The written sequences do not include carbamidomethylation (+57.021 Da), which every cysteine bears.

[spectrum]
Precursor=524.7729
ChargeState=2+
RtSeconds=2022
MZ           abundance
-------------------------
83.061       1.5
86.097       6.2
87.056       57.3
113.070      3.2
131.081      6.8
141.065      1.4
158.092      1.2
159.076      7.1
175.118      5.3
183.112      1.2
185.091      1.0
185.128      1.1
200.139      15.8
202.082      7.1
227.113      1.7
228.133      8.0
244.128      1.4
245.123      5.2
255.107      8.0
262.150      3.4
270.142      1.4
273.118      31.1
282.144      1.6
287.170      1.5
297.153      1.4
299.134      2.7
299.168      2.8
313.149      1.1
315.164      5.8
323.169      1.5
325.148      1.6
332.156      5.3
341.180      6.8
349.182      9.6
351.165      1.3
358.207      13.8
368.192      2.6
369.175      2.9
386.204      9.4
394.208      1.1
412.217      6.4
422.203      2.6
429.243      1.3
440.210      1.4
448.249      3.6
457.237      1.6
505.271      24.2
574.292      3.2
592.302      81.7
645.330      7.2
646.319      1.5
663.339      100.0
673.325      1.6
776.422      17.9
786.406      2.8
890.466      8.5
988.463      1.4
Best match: GNTLACTRR
Confidence: 50%
Other possibilities: GTNLACTRR - 25%; none of these - 25%
Two adjacent residues could be the other way round.
Precursor neutral mass: 1047.531 Da
Interpreted peaks (top candidate): Imm-L/I (86.10), Imm-N (87.06), y(1)-NH3 (158.09), y(1) (175.12), internal-LA (185.13), a(3) (245.12), b(3)-H2O (255.11), b(3) (273.12), y(5)-H2O(2+) (323.17), a(4) (358.21), b(4)-H2O (368.19), b(4)-NH3 (369.18), b(4) (386.20), a(5) (429.24), b(5)-NH3 (440.21), b(5) (457.24), y(4)-H2O (574.29), y(4) (592.30), y(5)-H2O (645.33), y(5)-NH3 (646.32), y(5) (663.34), y(6) (776.42)

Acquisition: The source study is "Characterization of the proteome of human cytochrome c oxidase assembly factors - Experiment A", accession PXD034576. The sample derives from Homo sapiens. Affinity purification of the copper chaperones COX11, COX19 and PET191 from HEK293T cells, followed by LC-MS/MS, to identify their interacting proteins in cytochrome c oxidase assembly. A rabbit IgG immunoprecipitation serves as the negative control. Recorded for this sample: strain: HEK293T; material: cultured kidney cells. The peptides result from digestion with trypsin. These spectra were measured on LTQ Orbitrap.